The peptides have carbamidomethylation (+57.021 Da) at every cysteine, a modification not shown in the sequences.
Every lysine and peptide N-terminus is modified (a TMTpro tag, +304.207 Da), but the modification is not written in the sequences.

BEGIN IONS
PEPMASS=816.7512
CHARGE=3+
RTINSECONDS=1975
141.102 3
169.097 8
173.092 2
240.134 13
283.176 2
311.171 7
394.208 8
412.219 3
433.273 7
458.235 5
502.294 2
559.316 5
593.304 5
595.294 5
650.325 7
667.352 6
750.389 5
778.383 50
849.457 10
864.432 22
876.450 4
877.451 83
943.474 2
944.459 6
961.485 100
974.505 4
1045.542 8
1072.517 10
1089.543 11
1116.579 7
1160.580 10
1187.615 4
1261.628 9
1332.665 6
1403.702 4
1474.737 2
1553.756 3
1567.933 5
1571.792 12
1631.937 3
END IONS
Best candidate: QCGQVPAAATAQPPTAHGPER 0.99
PTMs: only the fixed ones
Mass error: +0.7 ppm
Bonds covered: 15 of 20
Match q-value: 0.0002
Observed mass: 2447.232 Da
Order not fixed by the main ion series: P14-A16, G18-R21
Matched peaks: 141.102: internal PA-CO | 169.097: internal PA | 173.092: internal AT | 240.134: internal PAA | 311.171: internal PAAA | 394.208: internal AQPP | 412.219: internal PAAAT | 433.273: b1 | 458.235: y4 | 593.304: b2 | 595.294: y5 | 650.325: b3 | 750.389: a4 | 778.383: b4 | 849.457: a5 | 864.432: y8 | 877.451: b5 | 943.474: y9-H2O | 944.459: y9-NH3 | 961.485: y9 | 974.505: b6 | 1045.542: b7 | 1072.517: y10-NH3 | 1089.543: y10 | 1116.579: b8 | 1160.580: y11 | 1187.615: b9 | 1261.628: y12 | 1332.665: y13 | 1403.702: y14 | 1474.737: y15 | 1571.792: y16

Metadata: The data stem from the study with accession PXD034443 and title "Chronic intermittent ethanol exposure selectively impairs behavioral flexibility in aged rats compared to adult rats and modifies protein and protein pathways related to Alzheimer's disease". Origin (species): Rattus norvegicus. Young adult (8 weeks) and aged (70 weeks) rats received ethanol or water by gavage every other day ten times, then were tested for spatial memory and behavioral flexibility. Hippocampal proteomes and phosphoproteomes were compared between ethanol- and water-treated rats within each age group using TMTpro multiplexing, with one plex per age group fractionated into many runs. The sample: material: hippocampus; time: young adult (8 weeks old at start); tmt mix: ethanol gavage and water gavage rats; fraction: 16. Protease used: trypsin. Mass spectrometer: Q Exactive HF.